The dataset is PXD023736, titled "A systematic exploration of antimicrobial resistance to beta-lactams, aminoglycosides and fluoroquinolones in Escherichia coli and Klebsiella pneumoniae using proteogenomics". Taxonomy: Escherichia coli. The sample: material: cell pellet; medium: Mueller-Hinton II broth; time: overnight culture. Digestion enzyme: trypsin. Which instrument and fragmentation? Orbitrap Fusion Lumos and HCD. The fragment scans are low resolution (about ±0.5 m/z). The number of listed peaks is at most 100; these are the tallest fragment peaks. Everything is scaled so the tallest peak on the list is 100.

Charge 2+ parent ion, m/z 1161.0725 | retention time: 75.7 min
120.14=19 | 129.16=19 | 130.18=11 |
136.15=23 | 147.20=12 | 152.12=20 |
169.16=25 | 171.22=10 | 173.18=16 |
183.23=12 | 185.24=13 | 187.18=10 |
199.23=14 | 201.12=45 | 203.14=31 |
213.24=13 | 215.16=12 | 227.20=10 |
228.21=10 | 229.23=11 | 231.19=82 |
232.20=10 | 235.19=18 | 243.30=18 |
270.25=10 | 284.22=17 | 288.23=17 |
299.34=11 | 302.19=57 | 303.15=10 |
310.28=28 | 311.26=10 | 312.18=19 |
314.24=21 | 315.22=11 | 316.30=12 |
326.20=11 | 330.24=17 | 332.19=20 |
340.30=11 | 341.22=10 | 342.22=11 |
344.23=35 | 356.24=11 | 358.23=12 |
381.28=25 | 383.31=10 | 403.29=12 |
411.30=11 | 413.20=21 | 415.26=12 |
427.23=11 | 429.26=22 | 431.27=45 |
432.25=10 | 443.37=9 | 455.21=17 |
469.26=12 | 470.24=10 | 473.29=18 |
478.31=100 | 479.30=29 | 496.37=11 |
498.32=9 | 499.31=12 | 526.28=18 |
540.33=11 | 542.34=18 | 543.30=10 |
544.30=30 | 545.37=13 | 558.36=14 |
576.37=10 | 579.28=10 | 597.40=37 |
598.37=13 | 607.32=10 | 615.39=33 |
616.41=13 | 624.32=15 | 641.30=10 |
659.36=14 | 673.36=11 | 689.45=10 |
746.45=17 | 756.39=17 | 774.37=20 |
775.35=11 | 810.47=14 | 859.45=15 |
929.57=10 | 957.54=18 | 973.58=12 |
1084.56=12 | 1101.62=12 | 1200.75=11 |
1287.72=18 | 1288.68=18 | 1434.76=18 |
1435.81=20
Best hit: TEAELDDIFSVQNLMHPAYK
Certainty: fairly confident, 90%
Other possibilities: -
Elemental formula: C103H157N25O34S; Calculated mass: 2320.1045 Da; Precursor error: +11.2 ppm; Cleavages seen: 17 of 19; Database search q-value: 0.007; Source protein: Aspartate ammonia-lyase (aspA, Q8XDS0); Location: 449-468; Taxon: Escherichia coli; Precursor neutral mass: 2320.130 Da; Specificity: one end was not made by the enzyme; Order not fixed by the main ion series: T1-E2, N13-L14
Explained peaks: 147.20: y1 | 310.28: y2 | 381.28: y3 | 478.31: y4 | 615.39: y5 | 746.45: y6 | 973.58: y8 | 1101.62: y9 | 1200.75: y10 | 1287.72: y11 | 1434.76: y12 | 231.19: b2 | 302.19: b3 | 431.27: b4 | 544.30: b5 | 659.36: b6 | 774.37: b7 | 129.16: y1-H2O | 597.40: y5-H2O | 1084.56: y9-NH3 | 213.24: b2-H2O | 284.22: b3-H2O | 413.20: b4-H2O | 526.28: b5-H2O | 641.30: b6-H2O | 756.39: b7-H2O | 203.14: a2 | 403.29: a4 | 859.45: y7 or a8 | 120.14: imm(F) | 136.15: imm(Y) | 432.25: b4 iso1 | 479.30: y4 iso1 | 545.37: b5 iso1 | 616.41: y5 iso1 | 775.35: b7 iso1 | 1288.68: y11 iso1 | 1435.81: y12 iso1